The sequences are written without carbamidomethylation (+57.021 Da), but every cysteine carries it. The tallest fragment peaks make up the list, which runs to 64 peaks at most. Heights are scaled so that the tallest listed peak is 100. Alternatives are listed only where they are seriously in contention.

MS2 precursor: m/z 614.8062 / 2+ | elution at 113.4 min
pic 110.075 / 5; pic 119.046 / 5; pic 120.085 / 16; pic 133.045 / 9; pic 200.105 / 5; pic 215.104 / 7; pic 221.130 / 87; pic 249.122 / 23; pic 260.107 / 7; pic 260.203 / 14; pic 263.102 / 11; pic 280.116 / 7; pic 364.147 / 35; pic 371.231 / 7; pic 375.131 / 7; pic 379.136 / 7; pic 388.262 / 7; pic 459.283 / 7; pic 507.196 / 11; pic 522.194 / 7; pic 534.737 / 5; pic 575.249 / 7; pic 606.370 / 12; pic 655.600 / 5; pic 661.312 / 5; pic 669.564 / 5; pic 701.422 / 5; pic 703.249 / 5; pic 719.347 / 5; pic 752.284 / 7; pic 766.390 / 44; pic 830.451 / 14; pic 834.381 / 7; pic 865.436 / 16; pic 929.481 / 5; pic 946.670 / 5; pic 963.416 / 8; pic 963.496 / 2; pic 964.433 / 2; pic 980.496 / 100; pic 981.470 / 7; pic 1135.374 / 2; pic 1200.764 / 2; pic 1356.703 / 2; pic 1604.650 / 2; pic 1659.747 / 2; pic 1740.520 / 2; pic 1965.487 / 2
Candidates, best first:
  TFDVCFAQLK [firm]
Mods: only the fixed ones; Chemical formula: C56H85N13O16S; Calculated mass: 1227.5958 Da; Precursor mass error: +1.7 ppm; Explained intensity: 64%; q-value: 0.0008; Organism: Arabidopsis thaliana; Observed mass: 1227.598 Da
Fragment assignments: imm. C(cam) (133.045), internal-AQ (200.105), internal-DV (215.104), a(2) (221.130), b(2) (249.122), internal-VC (260.107), internal-FD (263.102), b(3) (364.147), y(3)-17 (371.231), internal-DVC (375.131), y(3) (388.262), y(5) (606.370), y(6) (766.390), y(8) (980.496)

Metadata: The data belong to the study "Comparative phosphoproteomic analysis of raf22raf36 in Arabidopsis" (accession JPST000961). This sample is of Arabidopsis thaliana origin. Protease used: trypsin. For these measurements the instrument was TripleTOF 5600.